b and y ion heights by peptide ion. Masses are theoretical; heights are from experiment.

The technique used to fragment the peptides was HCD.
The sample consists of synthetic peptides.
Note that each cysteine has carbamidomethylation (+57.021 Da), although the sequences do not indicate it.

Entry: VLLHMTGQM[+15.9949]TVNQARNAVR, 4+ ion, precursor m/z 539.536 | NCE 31
880.471 0.200 <b8>
846.917 0.150 <y15++>
781.397 0.170 <y14++>
730.873 0.050 <y13++>
695.391 0.080 <b6>
686.023 0.070 <y18+++>
648.328 0.080 <y17+++>
638.333 0.500 <y11++>
610.633 0.160 <y16+++>
594.343 0.080 <b5>
564.815 1.000 <y10++>
514.291 0.600 <y9++>
464.757 0.570 <y8++>
463.303 0.080 <b4>
459.267 0.020 <y4>
440.739 0.060 <b8++>
407.736 0.080 <y7++>
343.706 0.010 <y6++>
274.187 0.010 <y2>
213.160 0.180 <b2>
175.119 0.170 <y1>

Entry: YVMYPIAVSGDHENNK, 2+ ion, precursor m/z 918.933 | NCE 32
1574.727 0.050 <y14>
1443.686 0.090 <y13>
1280.623 0.870 <y12>
1183.570 0.090 <y11>
1070.486 0.270 <y10>
999.449 0.190 <y9>
900.381 0.270 <y8>
813.349 0.090 <y7>
756.327 0.040 <y6>
722.347 0.090 <y13++>
654.296 0.040 <b5>
641.300 0.280 <y5>
640.815 0.330 <y12++>
592.289 0.030 <y11++>
557.243 0.050 <b4>
535.747 0.040 <y10++>
504.241 0.040 <y4>
394.180 0.450 <b3>
375.199 0.050 <y3>
263.139 1.000 <b2>
261.156 0.030 <y2>
147.113 0.040 <y1>

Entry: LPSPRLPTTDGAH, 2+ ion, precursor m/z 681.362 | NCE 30
1206.648 0.580 <b12>
1151.580 0.090 <y11>
1135.611 0.090 <b11>
1078.589 0.260 <b10>
1064.548 0.060 <y10>
664.414 0.050 <b6>
624.820 0.380 <y12++>
576.294 0.110 <y11++>
532.778 0.070 <y10++>
399.162 0.050 <y4>
298.176 0.050 <b3>
284.135 0.320 <y3>
227.114 0.040 <y2>
211.144 0.080 <b2>
156.077 1.000 <y1>

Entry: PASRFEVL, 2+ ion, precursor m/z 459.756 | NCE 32
821.452 0.850 <y7>
787.410 0.250 <b7>
750.414 0.470 <y6>
688.341 1.000 <b6>
663.382 0.030 <y5>
559.299 0.050 <b5>
412.230 0.060 <b4>
394.208 0.120 <b7++>
344.674 0.660 <b6++>
280.153 0.040 <b5++>
231.170 0.070 <y2>
206.619 0.020 <b4++>
169.097 0.120 <b2>
132.102 0.260 <y1>